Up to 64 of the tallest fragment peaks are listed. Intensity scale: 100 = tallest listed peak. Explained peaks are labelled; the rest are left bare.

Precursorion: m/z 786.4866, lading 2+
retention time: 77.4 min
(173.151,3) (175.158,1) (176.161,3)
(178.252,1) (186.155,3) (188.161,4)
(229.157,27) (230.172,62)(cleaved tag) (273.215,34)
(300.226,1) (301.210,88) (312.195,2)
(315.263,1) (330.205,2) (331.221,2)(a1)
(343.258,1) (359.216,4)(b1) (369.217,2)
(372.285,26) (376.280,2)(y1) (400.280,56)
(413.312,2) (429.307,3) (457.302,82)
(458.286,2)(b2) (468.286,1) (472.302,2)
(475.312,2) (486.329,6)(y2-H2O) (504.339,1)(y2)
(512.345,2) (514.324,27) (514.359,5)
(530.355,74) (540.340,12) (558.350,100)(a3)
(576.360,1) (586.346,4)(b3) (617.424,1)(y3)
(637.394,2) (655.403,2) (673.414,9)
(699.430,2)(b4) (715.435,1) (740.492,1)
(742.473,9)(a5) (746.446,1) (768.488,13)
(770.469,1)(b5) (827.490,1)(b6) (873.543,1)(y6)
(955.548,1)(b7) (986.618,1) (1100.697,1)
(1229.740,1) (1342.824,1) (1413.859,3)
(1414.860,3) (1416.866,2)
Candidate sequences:
1. (tmt)-EVQLAGQIQK(tmt) - 99%
Mods: a TMT 6/10/11-plex tag on the N-terminus and a TMT 6/10/11-plex tag on K10
Precursor mass error: +8.8 ppm
Intensity explained: 28%
Cleavages seen: 9 of 9
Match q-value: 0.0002
Taxon: Desulfitobacterium hafniense
Precursor neutral mass: 1570.959 Da

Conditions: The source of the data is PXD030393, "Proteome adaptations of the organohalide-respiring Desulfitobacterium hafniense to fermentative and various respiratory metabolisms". The sample was sourced from Desulfitobacterium hafniense DCB-2. Sample details: strain: DCB-2; material: cells; extract: OFF-Gel peptide fraction; fraction: 07. Protease used: trypsin. Instrument used: Orbitrap Fusion Lumos. Fragmentation used: HCD.